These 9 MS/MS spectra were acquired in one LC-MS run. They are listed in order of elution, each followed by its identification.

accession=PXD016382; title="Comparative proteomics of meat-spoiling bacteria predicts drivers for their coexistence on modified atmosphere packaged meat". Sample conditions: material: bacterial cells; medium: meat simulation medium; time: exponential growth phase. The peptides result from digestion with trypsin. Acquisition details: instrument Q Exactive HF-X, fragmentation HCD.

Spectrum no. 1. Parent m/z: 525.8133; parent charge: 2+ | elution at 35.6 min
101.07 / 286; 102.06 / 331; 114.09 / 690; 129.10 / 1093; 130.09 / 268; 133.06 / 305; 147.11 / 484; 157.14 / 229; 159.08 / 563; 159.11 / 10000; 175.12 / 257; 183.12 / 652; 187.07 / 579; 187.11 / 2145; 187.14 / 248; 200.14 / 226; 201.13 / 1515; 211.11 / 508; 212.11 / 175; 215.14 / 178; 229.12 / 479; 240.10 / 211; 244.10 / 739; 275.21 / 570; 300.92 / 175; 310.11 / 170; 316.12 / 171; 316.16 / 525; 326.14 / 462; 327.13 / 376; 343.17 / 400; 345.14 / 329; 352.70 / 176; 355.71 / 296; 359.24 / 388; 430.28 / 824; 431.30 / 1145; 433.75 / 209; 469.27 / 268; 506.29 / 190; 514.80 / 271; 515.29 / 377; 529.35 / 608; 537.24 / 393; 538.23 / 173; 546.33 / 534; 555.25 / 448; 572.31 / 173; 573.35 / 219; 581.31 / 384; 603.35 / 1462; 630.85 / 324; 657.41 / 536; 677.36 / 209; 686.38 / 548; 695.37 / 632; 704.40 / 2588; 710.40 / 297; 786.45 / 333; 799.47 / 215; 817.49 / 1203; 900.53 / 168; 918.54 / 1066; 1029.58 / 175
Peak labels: a2 at 157.14 | y1 at 175.12 | y6 2+ at 355.71 | y3 at 359.24 | y8 2+ at 433.75 | y9 2+ at 469.27 | y6 at 710.40
Possible identities:
  LAGVHDVAIR [probable, 90%]
Intensity explained: 5%

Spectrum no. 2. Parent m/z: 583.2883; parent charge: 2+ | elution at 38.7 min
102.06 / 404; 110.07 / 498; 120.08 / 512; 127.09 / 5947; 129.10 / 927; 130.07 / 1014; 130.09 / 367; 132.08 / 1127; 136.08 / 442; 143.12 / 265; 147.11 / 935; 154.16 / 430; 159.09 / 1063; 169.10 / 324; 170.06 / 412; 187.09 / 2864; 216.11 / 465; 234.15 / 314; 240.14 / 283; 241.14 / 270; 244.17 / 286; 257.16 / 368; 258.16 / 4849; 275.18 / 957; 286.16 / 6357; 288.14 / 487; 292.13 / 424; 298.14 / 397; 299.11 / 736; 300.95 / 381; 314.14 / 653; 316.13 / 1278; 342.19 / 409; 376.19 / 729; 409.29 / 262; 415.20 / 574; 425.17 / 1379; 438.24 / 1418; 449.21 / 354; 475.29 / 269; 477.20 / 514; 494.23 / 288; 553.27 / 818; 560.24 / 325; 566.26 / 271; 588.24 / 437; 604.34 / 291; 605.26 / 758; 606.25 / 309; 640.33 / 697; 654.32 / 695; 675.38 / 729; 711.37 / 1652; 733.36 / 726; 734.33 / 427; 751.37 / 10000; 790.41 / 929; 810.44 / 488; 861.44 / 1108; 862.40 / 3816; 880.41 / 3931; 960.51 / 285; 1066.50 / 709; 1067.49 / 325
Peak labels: Imm-E at 102.06 | y1-H2O at 129.10 | y1-NH3 at 130.09 | Imm-Y at 136.08 | y1 at 147.11 | Imm-W at 159.09 | y2-H2O at 257.16 | a2 at 258.16 | y2 at 275.18 | b2 at 286.16 | int(WE-CO) at 288.14 | int(YQ) at 292.13 | int(PTD) at 314.14 | int(WE) at 316.13 | y6 2+ at 376.19 | b3 at 415.20 | y3 at 438.24 | int(PTDY) at 477.20 | y4 at 553.27 | int(PTDYQ) at 605.26 | y5 at 654.32 | y6-H2O at 733.36 | y6 at 751.37 | y7-H2O at 862.40 | y7 at 880.41 | y8 at 1066.50
Possible identities:
  VWEPTDYQK [confident, 99%]
Intensity explained: 61%

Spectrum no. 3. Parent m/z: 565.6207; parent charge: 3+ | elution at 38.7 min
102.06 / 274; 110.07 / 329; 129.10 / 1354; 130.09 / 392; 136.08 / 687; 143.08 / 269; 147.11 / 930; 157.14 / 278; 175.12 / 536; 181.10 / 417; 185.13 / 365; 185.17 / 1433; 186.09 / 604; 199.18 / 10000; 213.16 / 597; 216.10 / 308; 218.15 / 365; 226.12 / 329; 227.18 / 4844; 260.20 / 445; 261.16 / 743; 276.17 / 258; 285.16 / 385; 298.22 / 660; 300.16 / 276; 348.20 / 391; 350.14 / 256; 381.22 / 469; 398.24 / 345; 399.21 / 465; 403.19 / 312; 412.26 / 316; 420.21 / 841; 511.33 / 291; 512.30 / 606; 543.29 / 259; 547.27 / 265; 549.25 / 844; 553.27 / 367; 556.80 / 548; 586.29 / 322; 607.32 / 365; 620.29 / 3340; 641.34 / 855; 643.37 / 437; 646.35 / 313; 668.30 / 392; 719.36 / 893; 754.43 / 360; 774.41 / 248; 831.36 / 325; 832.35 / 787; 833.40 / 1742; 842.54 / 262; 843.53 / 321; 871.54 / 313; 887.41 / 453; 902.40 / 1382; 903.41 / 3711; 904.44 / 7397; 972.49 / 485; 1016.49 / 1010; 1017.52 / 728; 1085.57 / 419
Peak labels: Imm-E at 102.06 | Imm-H at 110.07 | y1 at 175.12 | a2 at 216.10 | y3 at 399.21 | y4 at 512.30 | y5 at 641.34 | y6 at 754.43
Possible identities:
  NEQTHMSIIEISHR [probable, 90%]
Intensity explained: 6%
Likely interfering peptide: ILAYDYENK (2+), giving y1 at 147.11 | b2 at 227.18 | y2 at 261.16 | b3 at 298.22 | y4 at 553.27 | y5 at 668.30 | y7 at 902.40

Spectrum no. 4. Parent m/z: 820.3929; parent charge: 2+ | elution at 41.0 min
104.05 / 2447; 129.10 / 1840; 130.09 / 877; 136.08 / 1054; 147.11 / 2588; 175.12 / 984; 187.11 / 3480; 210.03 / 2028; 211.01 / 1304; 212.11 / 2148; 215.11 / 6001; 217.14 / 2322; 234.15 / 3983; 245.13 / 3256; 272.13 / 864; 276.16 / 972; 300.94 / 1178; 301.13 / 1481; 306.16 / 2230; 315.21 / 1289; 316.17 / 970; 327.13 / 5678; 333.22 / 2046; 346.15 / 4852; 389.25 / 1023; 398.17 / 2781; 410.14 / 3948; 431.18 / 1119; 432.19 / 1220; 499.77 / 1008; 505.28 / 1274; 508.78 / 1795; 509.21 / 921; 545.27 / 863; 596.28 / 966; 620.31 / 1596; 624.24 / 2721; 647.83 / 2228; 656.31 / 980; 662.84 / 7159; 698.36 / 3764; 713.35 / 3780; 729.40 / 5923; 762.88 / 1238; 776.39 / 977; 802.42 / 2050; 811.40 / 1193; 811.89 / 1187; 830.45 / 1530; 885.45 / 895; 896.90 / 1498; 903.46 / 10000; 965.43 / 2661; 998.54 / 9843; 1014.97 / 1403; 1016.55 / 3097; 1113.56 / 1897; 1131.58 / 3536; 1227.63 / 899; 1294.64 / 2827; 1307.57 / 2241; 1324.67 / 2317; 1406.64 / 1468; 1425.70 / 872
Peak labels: Imm-M at 104.05 | y1-H2O at 129.10 | y1-NH3 at 130.09 | Imm-Y at 136.08 | y1 at 147.11 | a2 at 187.11 | b2 at 215.11 | y2 at 234.15 | y3-H2O at 315.21 | y3 at 333.22 | b3 at 346.15 | int(MYD) at 410.14 | y9-H2O 2+ at 499.77 | y9 2+ at 508.78 | b5 at 624.24 | y11 2+ at 647.83 | y12 2+ at 713.35 | y13 2+ at 762.88 | precursor-NH3 2+ at 811.89 | y8-H2O at 885.45 | y8 at 903.46 | y9-H2O at 998.54 | y9 at 1016.55 | y10-H2O at 1113.56 | y10 at 1131.58 | y11 at 1294.64 | b11 at 1307.57 | b12 at 1406.64
Possible identities:
  DVMYDIPSRDDVSK [confident, 99%]
Intensity explained: 54%

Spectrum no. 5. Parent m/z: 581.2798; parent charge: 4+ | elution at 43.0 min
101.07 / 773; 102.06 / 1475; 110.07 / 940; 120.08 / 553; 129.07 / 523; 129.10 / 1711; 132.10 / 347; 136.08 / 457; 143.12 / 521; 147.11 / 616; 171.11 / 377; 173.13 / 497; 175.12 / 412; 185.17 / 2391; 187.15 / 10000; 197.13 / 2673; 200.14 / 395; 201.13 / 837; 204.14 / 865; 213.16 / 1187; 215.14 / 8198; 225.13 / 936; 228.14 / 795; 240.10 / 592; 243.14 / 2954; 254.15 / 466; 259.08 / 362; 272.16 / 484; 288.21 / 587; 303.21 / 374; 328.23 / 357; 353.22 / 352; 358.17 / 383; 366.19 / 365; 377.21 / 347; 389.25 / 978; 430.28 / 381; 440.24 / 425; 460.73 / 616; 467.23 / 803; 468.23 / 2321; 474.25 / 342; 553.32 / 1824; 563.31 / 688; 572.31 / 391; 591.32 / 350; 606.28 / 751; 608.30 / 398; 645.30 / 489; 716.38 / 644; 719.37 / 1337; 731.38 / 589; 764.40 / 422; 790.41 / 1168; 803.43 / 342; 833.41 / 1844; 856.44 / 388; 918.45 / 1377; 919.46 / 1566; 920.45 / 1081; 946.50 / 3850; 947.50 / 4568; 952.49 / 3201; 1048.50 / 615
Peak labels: Imm-Q at 101.07 | a1 at 102.06 | Imm-H at 110.07 | Imm-F at 120.08 | y1-H2O at 129.10 | Imm-Y at 136.08 | y1 at 147.11 | y2 at 204.14 | a2 at 215.14 | b2-H2O at 225.13 | b2 at 243.14 | y3 at 303.21 | y8 2+ at 460.73 | y16 3+ at 608.30 | y6 at 716.38 | y8-CH4SO at 856.44 | y8 at 920.45
Possible identities:
  ELEQTYDHVTSVGM[Oxidation]FEHVGK [probable, 90%]
Intensity explained: 29%
Likely interfering peptide: TILNLNDTEK (2+), giving b3 at 328.23 | y3 at 377.21 | y5 at 606.28 | y6 at 719.37 | y7 at 833.41 | y8 at 946.50

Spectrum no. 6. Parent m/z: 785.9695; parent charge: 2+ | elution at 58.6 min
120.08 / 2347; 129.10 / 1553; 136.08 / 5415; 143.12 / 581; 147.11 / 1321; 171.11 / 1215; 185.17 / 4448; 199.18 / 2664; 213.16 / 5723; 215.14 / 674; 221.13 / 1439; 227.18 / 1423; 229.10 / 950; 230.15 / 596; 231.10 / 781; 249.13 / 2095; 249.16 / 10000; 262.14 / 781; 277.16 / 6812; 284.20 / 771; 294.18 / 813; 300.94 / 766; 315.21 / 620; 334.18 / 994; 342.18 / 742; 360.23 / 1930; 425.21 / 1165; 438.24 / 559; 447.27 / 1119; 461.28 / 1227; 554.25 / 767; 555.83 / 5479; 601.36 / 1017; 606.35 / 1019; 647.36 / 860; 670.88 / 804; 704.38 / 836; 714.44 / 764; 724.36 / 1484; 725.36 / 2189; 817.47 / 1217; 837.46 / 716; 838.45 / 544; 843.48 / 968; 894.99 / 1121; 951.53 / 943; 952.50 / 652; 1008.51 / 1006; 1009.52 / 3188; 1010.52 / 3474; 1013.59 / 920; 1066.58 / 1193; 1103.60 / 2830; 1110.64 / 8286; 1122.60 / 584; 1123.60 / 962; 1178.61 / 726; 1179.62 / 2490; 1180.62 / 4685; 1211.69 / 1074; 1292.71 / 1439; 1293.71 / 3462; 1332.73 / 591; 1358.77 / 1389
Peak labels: Imm-F at 120.08 | y1-H2O at 129.10 | y1 at 147.11 | a2 at 185.17 | b2 at 213.16 | y2-NH3 at 277.16 | y2 at 294.18 | b3 at 360.23 | b4 at 461.28 | y10 2+ at 555.83 | y5 at 601.36 | y11 2+ at 606.35 | y12-H2O 2+ at 670.88 | y6 at 714.44 | y7 at 843.48 | y9 at 1013.59 | y10 at 1110.64 | y11 at 1211.69 | y12 at 1358.77
Possible identities:
  LVFTPGIEIGHIFK [probable, 90%]
Intensity explained: 40%
Likely interfering peptide: YIIGLGNIGLEYDK (2+), giving y2 at 262.14 | y3 at 425.21 | b4 at 447.27 | y4 at 554.25 | y6 at 724.36 | y9 at 1008.51

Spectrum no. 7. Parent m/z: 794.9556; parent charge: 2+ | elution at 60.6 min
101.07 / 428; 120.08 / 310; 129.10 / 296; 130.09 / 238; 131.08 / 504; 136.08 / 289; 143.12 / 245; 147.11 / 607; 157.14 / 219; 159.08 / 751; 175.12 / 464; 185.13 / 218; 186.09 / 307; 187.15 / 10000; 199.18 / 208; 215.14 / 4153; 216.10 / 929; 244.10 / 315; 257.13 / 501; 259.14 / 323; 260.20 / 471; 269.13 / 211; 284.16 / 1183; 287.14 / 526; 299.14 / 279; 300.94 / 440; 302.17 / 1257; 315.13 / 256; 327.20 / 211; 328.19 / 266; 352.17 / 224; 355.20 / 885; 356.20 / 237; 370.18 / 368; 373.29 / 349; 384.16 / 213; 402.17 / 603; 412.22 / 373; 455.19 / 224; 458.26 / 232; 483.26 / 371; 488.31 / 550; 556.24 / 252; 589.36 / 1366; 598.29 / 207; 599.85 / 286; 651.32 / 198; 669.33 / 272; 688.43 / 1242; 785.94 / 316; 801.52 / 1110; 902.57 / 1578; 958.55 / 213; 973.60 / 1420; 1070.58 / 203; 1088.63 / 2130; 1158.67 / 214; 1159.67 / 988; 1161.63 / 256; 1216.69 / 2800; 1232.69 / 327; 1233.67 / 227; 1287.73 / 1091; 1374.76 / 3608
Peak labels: y1-H2O at 129.10 | y1-NH3 at 130.09 | int(SA-CO) at 131.08 | y1 at 147.11 | int(SA) at 159.08 | a2 at 187.15 | b2 at 215.14 | int(SAG) at 216.10 | int(GAD) at 244.10 | y2 at 260.20 | b3-H2O at 284.16 | int(SAGA) at 287.14 | b3 at 302.17 | int(AGAD) at 315.13 | b4-H2O at 355.20 | y3 at 373.29 | b5-H2O at 412.22 | b6-H2O at 483.26 | y4 at 488.31 | y5 at 589.36 | b7-H2O at 598.29 | y12-H2O 2+ at 599.85 | b8-H2O at 669.33 | y6 at 688.43 | precursor-H2O 2+ at 785.94 | y7 at 801.52 | y8 at 902.57 | y9 at 973.60 | y10 at 1088.63 | y11 at 1159.67 | y12 at 1216.69 | y13 at 1287.73 | y14 at 1374.76
Possible identities:
  TISAGADATLVTDLLK [confident, 99%]
Intensity explained: 83%

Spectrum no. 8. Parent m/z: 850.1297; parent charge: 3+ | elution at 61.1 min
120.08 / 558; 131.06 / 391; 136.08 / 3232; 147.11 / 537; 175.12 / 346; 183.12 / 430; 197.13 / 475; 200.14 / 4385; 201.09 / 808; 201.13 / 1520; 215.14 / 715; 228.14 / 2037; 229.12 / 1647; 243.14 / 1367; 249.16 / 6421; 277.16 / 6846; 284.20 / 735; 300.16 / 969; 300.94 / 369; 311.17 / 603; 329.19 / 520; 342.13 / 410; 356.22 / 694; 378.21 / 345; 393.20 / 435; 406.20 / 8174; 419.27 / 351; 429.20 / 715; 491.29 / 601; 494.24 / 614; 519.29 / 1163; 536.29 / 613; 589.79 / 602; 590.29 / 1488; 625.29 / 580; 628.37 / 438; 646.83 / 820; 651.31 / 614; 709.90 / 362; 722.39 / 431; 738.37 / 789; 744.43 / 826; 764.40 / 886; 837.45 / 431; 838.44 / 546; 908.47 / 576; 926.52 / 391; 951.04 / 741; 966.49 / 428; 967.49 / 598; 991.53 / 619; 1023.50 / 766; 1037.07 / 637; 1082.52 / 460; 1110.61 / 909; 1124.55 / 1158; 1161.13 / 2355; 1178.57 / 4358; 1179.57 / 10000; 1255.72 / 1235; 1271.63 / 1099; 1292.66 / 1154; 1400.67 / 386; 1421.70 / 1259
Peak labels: Imm-F at 120.08 | y1 at 147.11 | a2 at 200.14 | b2 at 228.14 | b3-H2O at 311.17 | b3 at 329.19 | y4 at 536.29 | y5 at 651.31 | y6 at 764.40 | y16 2+ at 951.04 | y8 at 991.53 | y18 2+ at 1037.07 | y19 2+ at 1110.61 | y20 2+ at 1161.13
Possible identities:
  NITFGDTRPITVEINILDFNQK [probable, 90%]
Intensity explained: 18%
Likely interfering peptide: YLELPDEVLMTSMR (2+), giving y1 at 175.12 | b2 at 277.16 | y3 at 393.20 | b3 at 406.20 | y4 at 494.24 | b4 at 519.29 | y5 at 625.29 | y6 at 738.37 | y7 at 837.45 | y8 at 966.49 | y10 at 1178.57

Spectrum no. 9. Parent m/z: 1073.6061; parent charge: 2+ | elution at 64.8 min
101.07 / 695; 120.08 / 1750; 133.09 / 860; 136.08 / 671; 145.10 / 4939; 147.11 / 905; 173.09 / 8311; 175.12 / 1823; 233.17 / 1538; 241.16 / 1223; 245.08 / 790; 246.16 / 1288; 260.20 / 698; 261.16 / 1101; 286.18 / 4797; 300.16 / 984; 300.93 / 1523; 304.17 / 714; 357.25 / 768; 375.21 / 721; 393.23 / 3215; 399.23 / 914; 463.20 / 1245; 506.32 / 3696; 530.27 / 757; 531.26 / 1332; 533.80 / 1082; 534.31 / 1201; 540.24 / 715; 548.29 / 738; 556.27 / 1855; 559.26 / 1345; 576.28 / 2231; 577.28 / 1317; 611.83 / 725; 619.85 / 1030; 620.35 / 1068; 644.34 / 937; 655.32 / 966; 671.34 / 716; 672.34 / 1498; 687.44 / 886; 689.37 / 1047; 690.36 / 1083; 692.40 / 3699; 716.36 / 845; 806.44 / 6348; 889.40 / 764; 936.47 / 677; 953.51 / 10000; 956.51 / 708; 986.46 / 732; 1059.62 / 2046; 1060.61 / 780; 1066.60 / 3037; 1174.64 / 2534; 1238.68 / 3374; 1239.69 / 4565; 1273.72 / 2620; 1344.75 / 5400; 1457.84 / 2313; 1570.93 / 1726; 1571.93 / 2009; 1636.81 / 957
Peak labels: Imm-Y at 136.08 | y1 at 147.11 | y2 at 260.20 | int(IAVD) at 399.23 | b4 at 463.20 | a5 at 548.29 | b5-NH3 at 559.26 | b5 at 576.28 | b6-NH3 at 672.34 | y6 at 687.44 | b6 at 689.37 | y10 at 1059.62 | y11 at 1174.64 | y12 at 1273.72 | y13 at 1344.75 | y14 at 1457.84 | y15 at 1570.93 | y15 isotope at 1571.93
Possible identities:
  AYNNILIAVDGSEVSNLLIK [confident, 99%]
Intensity explained: 25%